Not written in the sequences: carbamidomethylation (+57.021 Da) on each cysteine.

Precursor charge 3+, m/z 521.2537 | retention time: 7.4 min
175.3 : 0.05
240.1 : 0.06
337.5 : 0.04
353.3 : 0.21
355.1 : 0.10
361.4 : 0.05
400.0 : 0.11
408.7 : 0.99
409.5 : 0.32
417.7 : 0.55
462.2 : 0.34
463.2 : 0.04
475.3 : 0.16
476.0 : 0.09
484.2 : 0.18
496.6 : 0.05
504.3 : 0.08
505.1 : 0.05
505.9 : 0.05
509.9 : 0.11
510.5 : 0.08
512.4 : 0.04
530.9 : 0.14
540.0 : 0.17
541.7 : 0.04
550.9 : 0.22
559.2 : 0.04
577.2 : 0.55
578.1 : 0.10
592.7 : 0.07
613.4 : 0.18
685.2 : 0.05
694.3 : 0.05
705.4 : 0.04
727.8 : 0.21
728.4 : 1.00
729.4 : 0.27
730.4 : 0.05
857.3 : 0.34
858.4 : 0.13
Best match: RVVEEDEKDTGER (confidence 99%)
Mods: none | Chemical formula: C62H104N20O27 | Calculated mass: 1560.7380 Da | Precursor mass error: +0.8 ppm | Explained intensity: 79% | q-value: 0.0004 | Protein match: 3-dehydroquinate synthase (aroB, A0A2T5IN18) | Location: 227-239 | Measured neutral mass: 1560.739 Da
Marked peaks:
462.2 → y4
577.2 → y5
705.4 → y6
353.3 → y6^2+
417.7 → y7^2+
475.3 → y8^2+
540.0 → y9^2+
355.1 → b3
484.2 → b4
613.4 → b5
728.4 → b6
857.3 → b7
550.9 → b9^2+
559.2 → y5-H2O
408.7 → y7-H2O^2+
530.9 → y9-H2O^2+
541.7 → b9-H2O^2+
685.2 → b12-H2O^2+
463.2 → y4 M+1
578.1 → y5 M+1
729.4 → b6 M+1
858.4 → b7 M+1

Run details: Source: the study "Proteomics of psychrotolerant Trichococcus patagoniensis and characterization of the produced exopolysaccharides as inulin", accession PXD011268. The sample was taken from Trichococcus patagoniensis. The sample: strain: DSM 18806T; material: cells; treatment: growth at 30 °C; extract: French press lysate, in-gel tryptic digest; fraction: gel slice b. Digestion: trypsin. Mass spectrometer: LTQ Orbitrap. Fragmentation method: CID. Fragment masses are of low resolution, good to about 0.5 m/z.